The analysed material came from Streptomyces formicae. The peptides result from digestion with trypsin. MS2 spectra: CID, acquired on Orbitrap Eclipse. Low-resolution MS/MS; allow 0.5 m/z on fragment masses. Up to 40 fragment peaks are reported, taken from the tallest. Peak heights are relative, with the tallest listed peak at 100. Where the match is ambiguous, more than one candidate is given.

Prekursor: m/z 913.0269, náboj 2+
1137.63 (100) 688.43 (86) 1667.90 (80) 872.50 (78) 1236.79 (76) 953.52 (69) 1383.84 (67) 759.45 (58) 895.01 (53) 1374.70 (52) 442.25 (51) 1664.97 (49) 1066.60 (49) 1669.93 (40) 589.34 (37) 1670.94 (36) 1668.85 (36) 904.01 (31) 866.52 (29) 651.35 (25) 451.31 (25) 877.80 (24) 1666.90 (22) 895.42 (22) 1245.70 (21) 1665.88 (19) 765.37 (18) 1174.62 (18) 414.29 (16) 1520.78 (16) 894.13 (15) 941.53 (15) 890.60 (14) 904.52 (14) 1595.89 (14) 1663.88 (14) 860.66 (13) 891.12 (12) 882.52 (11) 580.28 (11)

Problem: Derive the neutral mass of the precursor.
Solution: From (m/z − 1.00728) × 2 we get 1824.039 Da.

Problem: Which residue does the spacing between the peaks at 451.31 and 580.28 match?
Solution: A gap of 128.97 fits glutamate (E), residue mass 129.04.

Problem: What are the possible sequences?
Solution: (+304.21)-HFVALSTNAEK(+304.21), 99%

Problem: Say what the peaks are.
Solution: a1 at 414.29, b1 at 442.25, y1 at 451.31, y2 at 580.28, b2 at 589.34, y3 at 651.35, b3 at 688.43, b4 at 759.45, y4 at 765.37, y5 at 866.52, b5 at 872.50, prec-H2O++ at 904.01, b6-H2O at 941.53, y6 at 953.52, y7 at 1066.60, y8 at 1137.63, b8 at 1174.62, y9 at 1236.79, b9 at 1245.70, b10 at 1374.70, y10 at 1383.84

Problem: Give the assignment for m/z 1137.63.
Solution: The peak at m/z 1137.63 is assigned to y8, which represents the last 8 residues (ALSTNAEK), charge 1+.